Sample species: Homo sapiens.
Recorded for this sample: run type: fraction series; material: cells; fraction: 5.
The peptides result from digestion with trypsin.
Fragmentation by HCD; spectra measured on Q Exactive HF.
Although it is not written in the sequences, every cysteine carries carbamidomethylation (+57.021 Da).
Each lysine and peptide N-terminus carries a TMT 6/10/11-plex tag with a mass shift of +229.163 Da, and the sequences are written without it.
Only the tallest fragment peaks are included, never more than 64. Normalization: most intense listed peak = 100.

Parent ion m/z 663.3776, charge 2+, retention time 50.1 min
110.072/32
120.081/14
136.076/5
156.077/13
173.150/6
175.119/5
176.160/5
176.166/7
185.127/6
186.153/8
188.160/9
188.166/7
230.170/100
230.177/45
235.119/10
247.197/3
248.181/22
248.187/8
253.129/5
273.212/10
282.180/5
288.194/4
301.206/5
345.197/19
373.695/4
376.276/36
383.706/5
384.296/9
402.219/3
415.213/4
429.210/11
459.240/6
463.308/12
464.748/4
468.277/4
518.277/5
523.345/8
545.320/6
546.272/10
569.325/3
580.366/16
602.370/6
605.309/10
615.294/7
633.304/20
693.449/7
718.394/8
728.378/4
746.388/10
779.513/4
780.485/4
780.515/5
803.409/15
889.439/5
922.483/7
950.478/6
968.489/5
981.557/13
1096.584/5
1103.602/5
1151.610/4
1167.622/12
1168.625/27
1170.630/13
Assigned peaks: 230.170 intact tag, 376.276 y1, 633.304 b5, 345.197 b1, 580.366 y3, 803.409 b7, 120.081 imm. F, 981.557 y8, 546.272 b4, 746.388 b6, 605.309 a5, 718.394 a6, 523.345 y2, 693.449 y4, 922.483 a8, 615.294 b5-18, 459.240 b3, 950.478 b8, 518.277 a4, 728.378 b6-18, 780.485 y5, 402.219 b2
Best hit: DGGSSLGFK, very high, 99%
Modifications: only the fixed ones
Elemental formula: C53[13C]8H98N12[15N]2O18
Calculated monoisotopic mass: 1324.7393 Da
Error: +1.0 ppm
Share of listed intensity explained: 47%
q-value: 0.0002
Organism: Homo sapiens
Measured neutral mass: 1324.741 Da